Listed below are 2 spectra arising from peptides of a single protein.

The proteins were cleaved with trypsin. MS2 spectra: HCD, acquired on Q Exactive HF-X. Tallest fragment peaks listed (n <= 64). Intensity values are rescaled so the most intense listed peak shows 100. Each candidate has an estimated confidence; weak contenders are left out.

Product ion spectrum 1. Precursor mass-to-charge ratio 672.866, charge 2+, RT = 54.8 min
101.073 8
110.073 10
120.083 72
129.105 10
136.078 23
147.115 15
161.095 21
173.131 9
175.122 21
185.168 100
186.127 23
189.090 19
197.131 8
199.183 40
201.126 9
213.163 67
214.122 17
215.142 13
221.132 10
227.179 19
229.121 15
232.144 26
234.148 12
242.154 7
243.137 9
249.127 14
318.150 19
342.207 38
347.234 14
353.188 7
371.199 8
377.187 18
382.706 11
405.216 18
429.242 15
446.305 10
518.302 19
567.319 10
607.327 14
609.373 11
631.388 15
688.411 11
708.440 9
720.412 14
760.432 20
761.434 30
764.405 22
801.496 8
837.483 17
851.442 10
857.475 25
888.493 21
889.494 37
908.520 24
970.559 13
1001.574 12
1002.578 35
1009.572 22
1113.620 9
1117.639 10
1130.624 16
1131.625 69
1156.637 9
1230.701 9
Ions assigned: imm(F) = 120.083; y1-H2O = 129.105; imm(Y) = 136.078; y1 = 147.115; a2 = 161.095; b2 = 189.090; y2 = 234.148; b3-H2O = 318.150; y3 = 347.234; y4 = 446.305; y5 = 609.373; y6 = 708.440; y7 = 837.483; y8 = 908.520; y9 = 1009.572; y10 = 1156.637
Proposed sequence: TSFTAEVYVLSK
Estimated confidence: 99%
Could also be: none in contention

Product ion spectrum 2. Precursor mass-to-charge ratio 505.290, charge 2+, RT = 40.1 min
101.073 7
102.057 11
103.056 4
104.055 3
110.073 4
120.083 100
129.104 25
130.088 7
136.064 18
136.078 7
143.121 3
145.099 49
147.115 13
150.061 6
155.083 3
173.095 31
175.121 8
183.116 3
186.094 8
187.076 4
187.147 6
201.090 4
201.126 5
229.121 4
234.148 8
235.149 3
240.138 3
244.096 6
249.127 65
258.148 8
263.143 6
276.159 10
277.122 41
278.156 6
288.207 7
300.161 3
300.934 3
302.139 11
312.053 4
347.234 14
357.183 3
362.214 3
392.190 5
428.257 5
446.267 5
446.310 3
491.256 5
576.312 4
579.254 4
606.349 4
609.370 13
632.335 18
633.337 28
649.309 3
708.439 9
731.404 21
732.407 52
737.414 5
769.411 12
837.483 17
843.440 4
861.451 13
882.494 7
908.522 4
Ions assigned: imm(E) = 102.057; y1-H2O = 129.104; y1-NH3 = 130.088; imm(Y) = 136.078; a2 = 145.099; y1 = 147.115; b2-H2O = 155.083; b2 = 173.095; y2 = 234.148; y2 13C = 235.149; internal-AEV = 300.161; b3 = 302.139; y3 = 347.234; internal-VYV = 362.214; internal-EVY = 392.190; internal-EVYV = 491.256; y5 = 609.370; y6 = 708.439; y7 = 837.483; y8 = 908.522
Proposed sequence: TAEVYVLSK
Estimated confidence: 99%
Could also be: none in contention

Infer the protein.
Elongation factor Tu (tuf, A0A1D2KGU1, Brochothrix thermosphacta).

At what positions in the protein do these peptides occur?
TSFTAEVYVLSK (303-314), TAEVYVLSK (306-314).

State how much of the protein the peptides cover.
Residue count: 12 covered of 394 total (3%).